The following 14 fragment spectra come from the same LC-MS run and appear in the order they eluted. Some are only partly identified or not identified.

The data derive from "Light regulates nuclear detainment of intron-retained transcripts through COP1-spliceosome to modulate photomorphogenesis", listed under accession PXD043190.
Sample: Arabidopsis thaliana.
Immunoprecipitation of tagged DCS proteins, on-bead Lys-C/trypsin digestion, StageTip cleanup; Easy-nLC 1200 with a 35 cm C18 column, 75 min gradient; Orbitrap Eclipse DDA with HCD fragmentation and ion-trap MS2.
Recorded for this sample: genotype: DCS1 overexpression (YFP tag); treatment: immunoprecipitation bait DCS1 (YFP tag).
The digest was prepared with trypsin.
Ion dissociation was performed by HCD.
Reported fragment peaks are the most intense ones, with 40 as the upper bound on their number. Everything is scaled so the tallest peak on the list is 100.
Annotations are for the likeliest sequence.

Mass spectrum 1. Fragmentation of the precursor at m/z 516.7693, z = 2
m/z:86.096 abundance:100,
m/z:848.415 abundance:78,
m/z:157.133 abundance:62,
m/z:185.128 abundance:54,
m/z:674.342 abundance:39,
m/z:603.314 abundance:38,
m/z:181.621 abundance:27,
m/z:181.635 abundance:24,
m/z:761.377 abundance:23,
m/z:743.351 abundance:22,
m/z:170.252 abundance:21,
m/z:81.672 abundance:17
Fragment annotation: immonium L/I (86.096), y9 (848.415), a2 (157.133), b2 (185.128), y7 (674.342), y6 (603.314), y8 (761.377)
What it could be:
1. LASSAGQVDGK | very likely
PTMs: none; Intensity explained: 78%; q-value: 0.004; Measured neutral mass: 1031.524 Da

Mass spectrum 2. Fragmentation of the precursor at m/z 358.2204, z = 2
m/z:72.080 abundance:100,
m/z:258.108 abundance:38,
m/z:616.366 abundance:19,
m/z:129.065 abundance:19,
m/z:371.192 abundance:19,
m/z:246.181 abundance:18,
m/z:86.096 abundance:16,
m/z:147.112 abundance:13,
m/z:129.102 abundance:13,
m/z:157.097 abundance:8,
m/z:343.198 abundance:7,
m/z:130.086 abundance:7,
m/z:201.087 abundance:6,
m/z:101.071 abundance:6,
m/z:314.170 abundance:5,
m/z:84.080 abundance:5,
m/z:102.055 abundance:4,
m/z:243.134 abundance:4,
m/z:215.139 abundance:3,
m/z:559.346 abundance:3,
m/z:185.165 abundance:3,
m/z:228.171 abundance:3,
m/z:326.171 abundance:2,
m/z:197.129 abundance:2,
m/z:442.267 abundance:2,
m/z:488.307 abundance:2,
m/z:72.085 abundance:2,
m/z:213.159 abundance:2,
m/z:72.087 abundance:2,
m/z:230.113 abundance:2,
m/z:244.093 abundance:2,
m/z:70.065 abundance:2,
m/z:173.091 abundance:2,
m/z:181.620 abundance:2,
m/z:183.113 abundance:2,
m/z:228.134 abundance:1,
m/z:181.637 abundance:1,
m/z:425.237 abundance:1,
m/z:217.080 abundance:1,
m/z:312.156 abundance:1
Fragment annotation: immonium V (72.080), GAE internal (258.108), y6 (616.366), GA internal (129.065), GAEI internal (371.192), y2 (246.181), immonium L/I (86.096), y1 (147.112), a2 (129.102), b2 (157.097), y1-NH3 (130.086), AE internal (201.087), GA-CO internal (101.071), AEI internal (314.170), immonium K-NH3 (84.080), immonium E (102.055), EI internal (243.134), EI-CO internal (215.139), y5 (559.346), IV-CO internal (185.165), y2-H2O (228.171), y4 (488.307), IV internal (213.159), AE-CO internal (173.091), b3 (228.134)
What it could be:
1. VGAEIVK | likely
Measured neutral mass: 714.426 Da

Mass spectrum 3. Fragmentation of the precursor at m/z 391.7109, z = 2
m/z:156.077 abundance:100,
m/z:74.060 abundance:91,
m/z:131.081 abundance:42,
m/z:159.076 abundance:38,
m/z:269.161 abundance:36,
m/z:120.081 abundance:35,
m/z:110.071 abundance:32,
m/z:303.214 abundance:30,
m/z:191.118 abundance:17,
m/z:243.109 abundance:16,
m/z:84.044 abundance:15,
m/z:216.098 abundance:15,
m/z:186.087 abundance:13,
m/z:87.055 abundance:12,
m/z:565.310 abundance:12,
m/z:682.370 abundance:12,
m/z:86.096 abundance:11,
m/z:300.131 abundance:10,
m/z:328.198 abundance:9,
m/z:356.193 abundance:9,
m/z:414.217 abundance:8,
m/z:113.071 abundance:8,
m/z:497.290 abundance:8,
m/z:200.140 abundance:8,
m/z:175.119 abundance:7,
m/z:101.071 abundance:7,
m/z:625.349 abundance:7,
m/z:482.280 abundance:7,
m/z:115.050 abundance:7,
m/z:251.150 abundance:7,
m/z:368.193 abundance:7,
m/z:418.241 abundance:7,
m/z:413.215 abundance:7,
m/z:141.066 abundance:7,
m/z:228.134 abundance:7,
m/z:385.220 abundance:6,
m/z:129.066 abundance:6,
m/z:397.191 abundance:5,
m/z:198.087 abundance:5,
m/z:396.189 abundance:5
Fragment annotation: immonium T (74.060), a2 (131.081), b2 (159.076), y2 (303.214), b3 (216.098), y6²⁺ (356.193), y1 (175.119), b2-H2O (141.066), b3-H2O (198.087)
What it could be:
1. ASGTYKR | toss-up
Measured neutral mass: 781.407 Da

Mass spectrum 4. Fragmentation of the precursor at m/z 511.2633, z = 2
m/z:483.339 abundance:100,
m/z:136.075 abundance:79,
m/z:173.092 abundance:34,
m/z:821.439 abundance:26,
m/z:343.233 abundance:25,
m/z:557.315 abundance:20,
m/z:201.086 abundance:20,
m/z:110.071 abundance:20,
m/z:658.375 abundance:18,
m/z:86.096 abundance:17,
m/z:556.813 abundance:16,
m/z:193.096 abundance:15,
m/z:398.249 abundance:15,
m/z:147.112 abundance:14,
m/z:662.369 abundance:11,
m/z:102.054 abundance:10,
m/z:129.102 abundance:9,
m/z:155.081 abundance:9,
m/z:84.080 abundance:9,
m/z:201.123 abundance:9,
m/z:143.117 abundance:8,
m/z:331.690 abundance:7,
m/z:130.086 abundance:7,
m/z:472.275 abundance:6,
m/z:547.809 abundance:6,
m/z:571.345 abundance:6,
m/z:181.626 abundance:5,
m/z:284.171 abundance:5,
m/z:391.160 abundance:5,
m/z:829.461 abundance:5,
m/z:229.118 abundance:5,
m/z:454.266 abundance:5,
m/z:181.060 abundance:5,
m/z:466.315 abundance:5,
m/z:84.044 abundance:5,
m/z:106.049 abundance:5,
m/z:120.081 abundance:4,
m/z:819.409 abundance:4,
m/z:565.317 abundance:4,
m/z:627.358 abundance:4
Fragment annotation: immonium Y (136.075), a2 (173.092), y7 (821.439), y3 (343.233), b2 (201.086), y6 (658.375), y1 (147.112), immonium E (102.054), y1-H2O (129.102), immonium K-NH3 (84.080), VE-CO internal (201.123), y1-NH3 (130.086), y4 (472.275), y5 (571.345), VE internal (229.118), y4-H2O (454.266), immonium E-H2O (84.044)
What it could be:
1. AEYSVEPVK | near certain
PTMs: none; Intensity explained: 49%; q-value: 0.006; Measured neutral mass: 1020.512 Da

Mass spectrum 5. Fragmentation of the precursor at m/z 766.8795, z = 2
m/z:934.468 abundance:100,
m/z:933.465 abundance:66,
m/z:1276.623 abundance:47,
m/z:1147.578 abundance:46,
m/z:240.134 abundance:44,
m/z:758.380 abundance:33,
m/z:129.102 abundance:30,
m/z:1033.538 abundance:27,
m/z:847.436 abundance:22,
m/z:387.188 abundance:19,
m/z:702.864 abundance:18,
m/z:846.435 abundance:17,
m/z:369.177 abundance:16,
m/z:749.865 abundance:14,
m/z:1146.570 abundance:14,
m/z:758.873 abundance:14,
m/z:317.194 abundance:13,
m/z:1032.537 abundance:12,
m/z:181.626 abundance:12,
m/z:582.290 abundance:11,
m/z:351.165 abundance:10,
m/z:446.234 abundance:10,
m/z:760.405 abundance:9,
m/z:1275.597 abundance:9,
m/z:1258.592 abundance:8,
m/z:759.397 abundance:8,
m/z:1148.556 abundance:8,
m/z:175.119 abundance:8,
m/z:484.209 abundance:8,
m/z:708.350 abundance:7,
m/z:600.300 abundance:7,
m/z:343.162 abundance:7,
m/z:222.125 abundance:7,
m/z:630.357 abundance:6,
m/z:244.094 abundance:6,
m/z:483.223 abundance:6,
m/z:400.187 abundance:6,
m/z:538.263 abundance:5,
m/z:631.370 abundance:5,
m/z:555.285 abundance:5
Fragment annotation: none made
What it could be: unknown
Measured neutral mass: 1531.744 Da

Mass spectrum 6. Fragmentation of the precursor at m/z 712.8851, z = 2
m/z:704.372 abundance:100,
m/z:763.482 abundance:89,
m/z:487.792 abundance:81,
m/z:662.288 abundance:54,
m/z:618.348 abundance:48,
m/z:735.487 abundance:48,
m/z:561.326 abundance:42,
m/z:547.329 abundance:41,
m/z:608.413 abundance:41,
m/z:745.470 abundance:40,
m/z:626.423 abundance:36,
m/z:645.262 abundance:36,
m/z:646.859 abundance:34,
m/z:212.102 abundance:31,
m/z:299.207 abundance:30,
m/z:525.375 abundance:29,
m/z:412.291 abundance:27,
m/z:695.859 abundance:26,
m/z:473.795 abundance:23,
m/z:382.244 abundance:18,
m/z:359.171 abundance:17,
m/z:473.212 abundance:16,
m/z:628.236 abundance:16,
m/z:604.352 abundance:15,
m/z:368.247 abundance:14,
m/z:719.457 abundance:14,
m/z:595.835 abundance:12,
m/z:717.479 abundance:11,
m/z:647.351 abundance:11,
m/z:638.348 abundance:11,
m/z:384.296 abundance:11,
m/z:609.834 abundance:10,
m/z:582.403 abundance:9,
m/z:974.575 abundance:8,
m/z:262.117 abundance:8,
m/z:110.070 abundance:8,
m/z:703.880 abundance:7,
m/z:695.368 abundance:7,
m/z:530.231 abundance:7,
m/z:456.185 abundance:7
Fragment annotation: none made
What it could be: no reliable match
Measured neutral mass: 1423.756 Da

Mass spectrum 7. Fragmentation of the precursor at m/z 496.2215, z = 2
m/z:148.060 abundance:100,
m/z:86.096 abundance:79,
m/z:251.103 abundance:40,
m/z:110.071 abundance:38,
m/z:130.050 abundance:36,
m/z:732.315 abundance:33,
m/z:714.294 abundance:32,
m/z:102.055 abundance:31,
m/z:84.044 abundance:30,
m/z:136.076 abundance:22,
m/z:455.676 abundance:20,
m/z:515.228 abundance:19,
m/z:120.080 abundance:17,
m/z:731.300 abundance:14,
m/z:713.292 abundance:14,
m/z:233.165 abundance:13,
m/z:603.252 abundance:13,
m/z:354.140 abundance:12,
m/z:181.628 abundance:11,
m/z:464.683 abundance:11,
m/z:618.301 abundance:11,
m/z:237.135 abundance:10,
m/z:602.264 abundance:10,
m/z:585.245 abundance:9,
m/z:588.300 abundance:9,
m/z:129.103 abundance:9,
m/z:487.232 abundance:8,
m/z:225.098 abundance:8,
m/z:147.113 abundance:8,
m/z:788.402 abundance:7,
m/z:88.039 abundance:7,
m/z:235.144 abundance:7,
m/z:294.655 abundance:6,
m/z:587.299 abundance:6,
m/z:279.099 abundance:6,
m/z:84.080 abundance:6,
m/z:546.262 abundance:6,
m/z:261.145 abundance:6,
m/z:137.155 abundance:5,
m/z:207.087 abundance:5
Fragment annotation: y1 (148.060), immonium L/I (86.096), a2 (251.103), immonium H (110.071), y1-H2O (130.050), immonium E (102.055), immonium E-H2O (84.044), immonium Y (136.076), b4 (515.228), b6 (731.300), b6-H2O (713.292), HSE internal (354.140), VH internal (237.135), b5 (602.264), a4 (487.232), HS internal (225.098), a1 (88.039), b2 (279.099), y2 (261.145), HS-H2O internal (207.087)
What it could be:
1. DYVHSEIE | likely
Measured neutral mass: 990.428 Da

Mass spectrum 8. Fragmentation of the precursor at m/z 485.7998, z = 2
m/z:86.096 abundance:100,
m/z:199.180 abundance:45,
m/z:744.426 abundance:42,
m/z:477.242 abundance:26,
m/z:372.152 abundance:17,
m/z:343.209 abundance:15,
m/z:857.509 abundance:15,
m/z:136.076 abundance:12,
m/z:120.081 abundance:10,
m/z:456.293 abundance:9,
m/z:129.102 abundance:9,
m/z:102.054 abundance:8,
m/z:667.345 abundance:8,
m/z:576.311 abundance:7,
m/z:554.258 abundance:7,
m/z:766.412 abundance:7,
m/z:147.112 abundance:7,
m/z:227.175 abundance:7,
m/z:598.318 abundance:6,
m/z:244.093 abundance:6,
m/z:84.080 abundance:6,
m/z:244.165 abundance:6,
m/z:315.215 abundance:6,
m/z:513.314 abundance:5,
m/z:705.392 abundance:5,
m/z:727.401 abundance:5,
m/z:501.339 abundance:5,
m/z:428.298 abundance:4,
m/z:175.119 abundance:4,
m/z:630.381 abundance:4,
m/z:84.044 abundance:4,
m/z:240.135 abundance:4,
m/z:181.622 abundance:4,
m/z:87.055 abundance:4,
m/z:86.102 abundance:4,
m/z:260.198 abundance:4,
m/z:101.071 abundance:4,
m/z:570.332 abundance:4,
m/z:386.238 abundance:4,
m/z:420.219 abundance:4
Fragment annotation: immonium L/I (86.096), a2 (199.180), y6 (744.426), NEQ internal (372.152), y7 (857.509), y1-H2O (129.102), immonium E (102.054), y1 (147.112), b2 (227.175), b5 (598.318), NE internal (244.093), immonium K-NH3 (84.080), y6-NH3 (727.401), y4 (501.339), y5 (630.381), immonium E-H2O (84.044), immonium N (87.055), y2 (260.198), immonium Q (101.071)
What it could be:
1. IINEQLIK | near certain
PTMs: none; Intensity explained: 66%; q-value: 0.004; Measured neutral mass: 969.585 Da

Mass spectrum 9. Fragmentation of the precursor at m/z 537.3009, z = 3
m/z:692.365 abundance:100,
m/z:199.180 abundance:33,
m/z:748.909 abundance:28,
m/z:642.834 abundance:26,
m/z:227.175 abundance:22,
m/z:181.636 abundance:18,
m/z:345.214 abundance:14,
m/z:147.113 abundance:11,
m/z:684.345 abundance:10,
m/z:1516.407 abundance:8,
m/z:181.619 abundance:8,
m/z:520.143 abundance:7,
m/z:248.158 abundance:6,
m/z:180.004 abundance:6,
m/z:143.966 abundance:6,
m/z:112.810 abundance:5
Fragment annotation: y12²⁺ (692.365), a2 (199.180), y13²⁺ (748.909), y11²⁺ (642.834), b2 (227.175), y3 (345.214), y1 (147.113), y2 (248.158)
What it could be:
1. LLVIRNPENESPTK | very likely
PTMs: none; Intensity explained: 78%; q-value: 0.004; Measured neutral mass: 1608.881 Da

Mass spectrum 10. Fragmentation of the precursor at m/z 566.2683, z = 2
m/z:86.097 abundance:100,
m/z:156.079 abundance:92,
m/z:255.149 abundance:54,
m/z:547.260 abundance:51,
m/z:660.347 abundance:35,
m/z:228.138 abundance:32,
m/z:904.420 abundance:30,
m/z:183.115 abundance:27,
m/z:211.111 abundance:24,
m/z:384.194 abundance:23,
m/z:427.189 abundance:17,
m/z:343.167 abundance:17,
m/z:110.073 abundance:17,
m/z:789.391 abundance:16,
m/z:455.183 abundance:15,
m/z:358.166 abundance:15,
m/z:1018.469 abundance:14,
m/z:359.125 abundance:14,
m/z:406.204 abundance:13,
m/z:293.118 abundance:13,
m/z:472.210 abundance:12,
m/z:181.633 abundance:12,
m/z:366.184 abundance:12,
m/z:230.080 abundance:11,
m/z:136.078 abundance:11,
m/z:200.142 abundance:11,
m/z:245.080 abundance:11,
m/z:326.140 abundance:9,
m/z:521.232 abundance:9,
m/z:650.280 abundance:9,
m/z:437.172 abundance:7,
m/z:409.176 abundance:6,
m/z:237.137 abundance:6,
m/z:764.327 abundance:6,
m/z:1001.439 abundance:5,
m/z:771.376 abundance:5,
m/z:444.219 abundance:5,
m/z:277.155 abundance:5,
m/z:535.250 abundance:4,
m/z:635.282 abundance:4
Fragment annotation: none made
What it could be: unknown
Measured neutral mass: 1130.522 Da

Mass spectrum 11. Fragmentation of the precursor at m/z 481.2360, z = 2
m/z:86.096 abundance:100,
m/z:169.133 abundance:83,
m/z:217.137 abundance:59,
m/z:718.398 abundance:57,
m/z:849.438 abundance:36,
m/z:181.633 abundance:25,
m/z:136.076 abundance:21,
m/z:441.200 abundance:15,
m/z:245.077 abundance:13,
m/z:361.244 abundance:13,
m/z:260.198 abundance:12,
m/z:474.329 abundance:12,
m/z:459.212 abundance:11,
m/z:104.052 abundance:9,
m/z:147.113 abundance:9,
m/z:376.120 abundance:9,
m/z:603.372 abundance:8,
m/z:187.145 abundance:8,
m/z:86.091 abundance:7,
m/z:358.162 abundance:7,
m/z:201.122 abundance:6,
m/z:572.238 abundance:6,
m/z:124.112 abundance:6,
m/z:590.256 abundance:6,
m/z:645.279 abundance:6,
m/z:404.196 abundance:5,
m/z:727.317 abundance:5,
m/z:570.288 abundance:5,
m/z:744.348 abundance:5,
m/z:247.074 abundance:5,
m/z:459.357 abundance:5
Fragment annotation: none made
What it could be: unassigned
Measured neutral mass: 960.457 Da

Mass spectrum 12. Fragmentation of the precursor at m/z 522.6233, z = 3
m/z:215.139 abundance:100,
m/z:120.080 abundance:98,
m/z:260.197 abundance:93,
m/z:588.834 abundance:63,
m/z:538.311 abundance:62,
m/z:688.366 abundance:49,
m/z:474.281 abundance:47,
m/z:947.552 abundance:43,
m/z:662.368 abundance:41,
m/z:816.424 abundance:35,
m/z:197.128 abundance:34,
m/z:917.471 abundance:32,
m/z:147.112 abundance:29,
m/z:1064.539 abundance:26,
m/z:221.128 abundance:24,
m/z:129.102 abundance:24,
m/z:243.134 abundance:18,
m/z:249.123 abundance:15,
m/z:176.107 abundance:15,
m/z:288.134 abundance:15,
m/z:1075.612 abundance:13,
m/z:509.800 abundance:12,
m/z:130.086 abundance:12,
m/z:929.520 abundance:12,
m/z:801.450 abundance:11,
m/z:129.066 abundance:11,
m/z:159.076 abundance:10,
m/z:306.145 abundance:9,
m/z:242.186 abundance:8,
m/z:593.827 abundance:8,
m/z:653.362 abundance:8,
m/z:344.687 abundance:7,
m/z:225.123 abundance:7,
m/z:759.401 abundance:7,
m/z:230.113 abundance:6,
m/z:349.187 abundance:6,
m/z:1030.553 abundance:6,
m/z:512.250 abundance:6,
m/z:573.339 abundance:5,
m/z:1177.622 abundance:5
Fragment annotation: none made
What it could be: no reliable match
Measured neutral mass: 1564.848 Da

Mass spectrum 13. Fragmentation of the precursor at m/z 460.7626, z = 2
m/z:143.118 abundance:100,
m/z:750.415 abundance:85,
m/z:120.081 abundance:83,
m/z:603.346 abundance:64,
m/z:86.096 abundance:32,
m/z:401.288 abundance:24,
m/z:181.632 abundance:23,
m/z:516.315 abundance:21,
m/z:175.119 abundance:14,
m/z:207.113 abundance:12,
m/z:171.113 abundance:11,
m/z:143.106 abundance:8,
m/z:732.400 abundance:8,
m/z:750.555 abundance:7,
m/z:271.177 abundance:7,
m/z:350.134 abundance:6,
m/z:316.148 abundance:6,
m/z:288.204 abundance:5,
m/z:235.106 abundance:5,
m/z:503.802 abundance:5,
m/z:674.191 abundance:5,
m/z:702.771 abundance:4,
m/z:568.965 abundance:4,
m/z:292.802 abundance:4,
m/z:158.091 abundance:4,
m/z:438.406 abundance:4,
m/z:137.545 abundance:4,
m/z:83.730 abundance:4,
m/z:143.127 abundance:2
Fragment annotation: a2 (143.118), y6 (750.415), immonium F (120.081), y5 (603.346), immonium L/I (86.096), y3 (401.288), y1 (175.119), b2 (171.113), y6-H2O (732.400), y2-NH3 (271.177), FDS internal (350.134), DSL internal (316.148), y2 (288.204), y1-NH3 (158.091)
What it could be:
1. VAFDSLLR | likely
2. VAFSDLLR | long shot
Measured neutral mass: 919.511 Da

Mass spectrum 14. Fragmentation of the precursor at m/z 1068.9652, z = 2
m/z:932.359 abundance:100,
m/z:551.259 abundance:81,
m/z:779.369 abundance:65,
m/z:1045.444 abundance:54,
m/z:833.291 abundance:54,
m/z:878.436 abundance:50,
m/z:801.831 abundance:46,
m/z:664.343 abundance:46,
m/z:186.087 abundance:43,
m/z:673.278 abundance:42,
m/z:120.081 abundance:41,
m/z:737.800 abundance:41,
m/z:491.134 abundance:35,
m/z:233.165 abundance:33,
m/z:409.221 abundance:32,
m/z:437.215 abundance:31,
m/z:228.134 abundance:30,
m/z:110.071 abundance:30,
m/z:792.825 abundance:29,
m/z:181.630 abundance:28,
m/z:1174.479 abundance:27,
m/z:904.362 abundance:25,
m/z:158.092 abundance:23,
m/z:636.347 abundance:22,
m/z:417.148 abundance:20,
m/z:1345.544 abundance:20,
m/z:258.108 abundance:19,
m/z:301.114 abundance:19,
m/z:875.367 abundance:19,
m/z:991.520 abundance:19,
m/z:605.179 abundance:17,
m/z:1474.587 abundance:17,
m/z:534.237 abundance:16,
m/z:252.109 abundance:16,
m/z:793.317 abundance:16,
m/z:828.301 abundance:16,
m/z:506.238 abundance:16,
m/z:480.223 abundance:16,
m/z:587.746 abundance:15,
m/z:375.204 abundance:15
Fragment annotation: none made
What it could be: not identified
Measured neutral mass: 2135.916 Da